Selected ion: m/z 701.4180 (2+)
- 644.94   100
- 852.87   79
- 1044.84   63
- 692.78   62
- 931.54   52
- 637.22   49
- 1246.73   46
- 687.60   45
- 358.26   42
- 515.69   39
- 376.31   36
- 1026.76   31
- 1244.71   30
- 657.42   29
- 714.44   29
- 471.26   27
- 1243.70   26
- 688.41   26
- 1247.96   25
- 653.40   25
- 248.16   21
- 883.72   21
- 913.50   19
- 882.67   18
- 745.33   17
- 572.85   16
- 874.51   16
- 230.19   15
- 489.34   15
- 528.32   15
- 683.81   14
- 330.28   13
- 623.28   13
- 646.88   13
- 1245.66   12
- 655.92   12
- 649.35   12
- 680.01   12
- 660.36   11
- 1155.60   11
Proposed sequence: [TMT6plex]-QLGC[Carbamidomethyl]GPALK[TMT6plex] [almost certain, 99%]
Modified residues: a TMT 6/10/11-plex tag on the N-terminus, carbamidomethylation on C4 and a TMT 6/10/11-plex tag on K9
Formula: C56[13C]8H110N14[15N]2O16S
Calculated mass: 1400.8216 Da
Intensity explained: 41%
Observed mass: 1400.821 Da
Residues whose order the peaks leave open: P6-A7
Fragment matches: a1 = 330.28 | b1 = 358.26 | y1 = 376.31 | b2 = 471.26 | y2 = 489.34 | b3 = 528.32 | y4 = 657.42 | a4 = 660.36 | b4 = 688.41 | precursor-H2O^2+ = 692.78 | y5 = 714.44 | b5 = 745.33 | y6 = 874.51 | b7 = 913.50 | y7 = 931.54 | y8 = 1044.84

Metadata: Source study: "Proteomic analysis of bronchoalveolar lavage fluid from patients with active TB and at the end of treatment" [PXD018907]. In terms of species, the sample is from Homo sapiens. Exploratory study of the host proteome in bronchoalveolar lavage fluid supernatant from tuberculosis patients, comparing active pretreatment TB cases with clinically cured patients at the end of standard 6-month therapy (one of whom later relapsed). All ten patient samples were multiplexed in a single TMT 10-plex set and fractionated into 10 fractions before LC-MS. The sample: material: bronchoalveolar lavage fluid supernatant; mixed groups: active TB pretreatment and end of treatment in one TMT set; extract: albumin and IgG depleted, C18 StageTip fractionated peptides; fraction: fraction 7. The sample was digested using trypsin. Peptides were fragmented with CID and the spectra were recorded on Orbitrap Fusion Lumos. Fragment tolerance: 0.5 m/z.